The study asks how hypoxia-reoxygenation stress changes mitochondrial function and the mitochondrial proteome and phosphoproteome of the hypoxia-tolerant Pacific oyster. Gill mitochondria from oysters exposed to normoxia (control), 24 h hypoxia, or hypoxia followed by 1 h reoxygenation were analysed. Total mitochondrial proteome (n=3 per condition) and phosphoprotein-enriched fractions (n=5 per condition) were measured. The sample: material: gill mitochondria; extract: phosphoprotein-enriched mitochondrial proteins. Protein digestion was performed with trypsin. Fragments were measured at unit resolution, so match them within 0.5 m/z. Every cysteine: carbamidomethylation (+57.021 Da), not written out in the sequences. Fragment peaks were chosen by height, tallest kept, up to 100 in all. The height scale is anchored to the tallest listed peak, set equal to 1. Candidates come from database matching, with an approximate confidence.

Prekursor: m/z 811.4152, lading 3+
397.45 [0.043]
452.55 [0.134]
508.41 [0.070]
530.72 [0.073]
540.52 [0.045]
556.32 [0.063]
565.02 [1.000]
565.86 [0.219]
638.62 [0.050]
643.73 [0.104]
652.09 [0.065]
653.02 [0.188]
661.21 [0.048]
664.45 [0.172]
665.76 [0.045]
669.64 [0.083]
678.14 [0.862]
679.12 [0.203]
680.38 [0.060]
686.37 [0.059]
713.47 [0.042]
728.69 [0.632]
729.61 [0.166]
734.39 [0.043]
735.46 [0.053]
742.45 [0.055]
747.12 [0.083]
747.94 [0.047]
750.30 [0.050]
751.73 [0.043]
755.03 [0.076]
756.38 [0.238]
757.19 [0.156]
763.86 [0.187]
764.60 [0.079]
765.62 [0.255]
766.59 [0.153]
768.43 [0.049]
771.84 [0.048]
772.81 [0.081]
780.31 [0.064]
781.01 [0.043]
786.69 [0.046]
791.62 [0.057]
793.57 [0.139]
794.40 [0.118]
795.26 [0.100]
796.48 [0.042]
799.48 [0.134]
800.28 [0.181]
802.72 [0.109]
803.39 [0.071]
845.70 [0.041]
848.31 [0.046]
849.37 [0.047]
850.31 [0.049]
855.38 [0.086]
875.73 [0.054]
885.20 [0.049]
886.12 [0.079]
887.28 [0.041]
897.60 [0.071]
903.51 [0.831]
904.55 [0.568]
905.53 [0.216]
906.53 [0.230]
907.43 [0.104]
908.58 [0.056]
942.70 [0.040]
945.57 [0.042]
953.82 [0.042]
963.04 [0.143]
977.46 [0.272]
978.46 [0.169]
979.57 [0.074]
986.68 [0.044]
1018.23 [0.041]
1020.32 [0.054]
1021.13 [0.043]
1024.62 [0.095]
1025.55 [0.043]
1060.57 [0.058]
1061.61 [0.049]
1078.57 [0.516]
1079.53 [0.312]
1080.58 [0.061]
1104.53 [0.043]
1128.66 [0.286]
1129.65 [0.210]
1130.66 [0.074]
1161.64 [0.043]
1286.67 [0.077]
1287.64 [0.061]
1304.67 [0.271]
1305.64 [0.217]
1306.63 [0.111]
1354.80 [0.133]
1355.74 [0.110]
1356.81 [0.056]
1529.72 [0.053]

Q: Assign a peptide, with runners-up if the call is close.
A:
1) YTKDPTSLATPEPQPAAPAVSYK (high)

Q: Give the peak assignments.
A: 452.55 [y9++], 508.41 [b4+], 565.02 [y11++], 653.02 [b12++], 664.45 [y6+], 678.14 [y13++], 728.69 [y14++], 735.46 [y7+], 756.38 [b14-H2O++], 763.86 [y15++], 765.62 [b14++], 903.51 [y9+], 904.55 [y9+ iso1], 906.53 [b8+], 907.43 [b8+ iso1], 963.04 [y19++], 977.46 [b9+], 978.46 [b9+ iso1], 1060.57 [b10-H2O+], 1078.57 [b10+], 1079.53 [b10+ iso1], 1128.66 [y11+], 1129.65 [y11+ iso1], 1286.67 [b12-H2O+], 1304.67 [b12+], 1305.64 [b12+ iso1], 1354.80 [y13+], 1355.74 [y13+ iso1], 1529.72 [b14+]

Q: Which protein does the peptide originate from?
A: Tyrosine-protein kinase (A0A8W8L0R2), residues 40 to 62; it is shared, with other genes numbering 1.

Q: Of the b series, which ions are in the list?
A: b4, b8, b9, b10, b12 and b14.

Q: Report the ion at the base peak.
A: The peak at m/z 565.02 comes from y11++, that is, the last 11 residues (PQPAAPAVSYK), charge 2+.